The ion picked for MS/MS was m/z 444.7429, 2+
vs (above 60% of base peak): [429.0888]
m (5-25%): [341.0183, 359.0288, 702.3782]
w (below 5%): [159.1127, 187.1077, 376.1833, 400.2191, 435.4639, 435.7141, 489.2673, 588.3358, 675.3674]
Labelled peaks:
- 376.18: y3 +DNK
- 489.27: y4 +L
- 588.34: y5 +V
- 702.38: y6 +N
- 187.11: b2 +SV
- 400.22: b4 +NV
- 159.11: a2
Candidate: SVNVLDNK
Confidence in the match: good
Close rivals: none found
Modifications: none
Elemental formula: C37H65N11O14
Theoretical neutral mass: 887.4712 Da
Share of listed intensity explained: 13%
Cleavages seen: 4 of 7
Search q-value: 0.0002

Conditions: The analysed material came from Staphylococcus aureus. Recorded for this sample: strain: USA300 JE2; material: cells; medium: tryptic soy agar with 100 mM MgCl2; time: 24 h growth; extract: streptavidin enrichment of probe-labelled proteins. The digest was prepared with trypsin. Fragment spectra were generated by CID and measured on LTQ Orbitrap.